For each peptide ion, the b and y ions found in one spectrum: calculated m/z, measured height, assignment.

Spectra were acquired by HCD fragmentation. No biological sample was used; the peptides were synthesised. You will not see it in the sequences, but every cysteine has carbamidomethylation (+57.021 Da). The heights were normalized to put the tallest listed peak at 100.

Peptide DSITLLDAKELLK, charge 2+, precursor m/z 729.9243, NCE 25
147.113,27 [y1]
203.066,8 [b2]
260.197,14 [y2]
316.150,14 [b3]
373.281,12 [y3]
417.198,32 [b4]
465.287,2 [y8^2]
502.324,10 [y4]
521.829,12 [y9^2]
530.282,20 [b5]
572.353,60 [y10^2]
628.895,31 [y11^2]
630.419,8 [y5]
643.366,13 [b6]
672.411,26 [y12^2]
701.456,25 [y6]
758.393,7 [b7]
816.483,78 [y7]
829.430,6 [b8]
929.567,100 [y8]
1042.651,42 [y9]
1086.568,16 [b10]
1143.698,57 [y10]
1199.652,15 [b11]
1312.736,19 [b12]

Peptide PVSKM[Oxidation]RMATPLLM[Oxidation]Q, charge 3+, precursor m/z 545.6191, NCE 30
147.076,69 [y1]
197.128,18 [b2]
284.160,5 [b3]
294.112,42 [y2]
407.196,4 [y3]
412.255,2 [b4]
459.238,1 [b8^2]
509.762,17 [b9^2]
558.289,11 [b10^2]
559.291,4 [b5]
614.831,100 [b11^2]
617.333,4 [y5]
671.373,89 [b12^2]
715.392,18 [b6]
744.890,16 [b13^2]
1018.517,8 [b9]
1228.654,5 [b11]

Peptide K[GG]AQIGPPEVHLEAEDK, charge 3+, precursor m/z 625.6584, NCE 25
147.113,14 [y1]
262.140,12 [y2]
314.182,27 [b2]
421.206,13 [y7^2]
442.241,24 [b3]
462.219,3 [y4]
468.251,5 [b8^2]
470.740,13 [y8^2]
555.325,29 [b4]
583.788,6 [y10^2]
586.315,13 [b10^2]
591.262,10 [y5]
612.346,19 [b5]
632.314,52 [y11^2]
660.825,100 [y12^2]
704.346,15 [y6]
707.378,6 [b12^2]
717.367,44 [y13^2]
781.396,33 [y14^2]
807.418,17 [b14^2]
816.915,18 [y15^2]
841.405,16 [y7]
864.931,11 [b15^2]
935.495,9 [b8]
1034.563,6 [b9]
1069.516,5 [y9]
1166.569,17 [y10]
1320.643,7 [y12]

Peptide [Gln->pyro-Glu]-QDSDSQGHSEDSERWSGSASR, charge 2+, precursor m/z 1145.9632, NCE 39
175.119,64 [y1]
227.066,6 [b2]
262.151,13 [y2]
314.098,15 [b3]
333.188,8 [y3]
420.220,8 [y4]
429.125,25 [b4]
477.242,25 [y5]
516.157,32 [b5]
561.768,32 [y10^2]
564.274,35 [y6]
619.281,6 [y11^2]
683.803,6 [y12^2]
701.237,22 [b7]
727.319,5 [y13^2]
750.353,56 [y7]
795.848,16 [y14^2]
824.359,16 [y15^2]
838.296,30 [b8]
888.388,5 [y16^2]
906.454,9 [y8]
925.328,19 [b9]
931.904,100 [y17^2]
1032.934,39 [y19^2]
1054.371,11 [b10]
1122.529,43 [y10]
1169.398,26 [b11]
1385.472,5 [b13]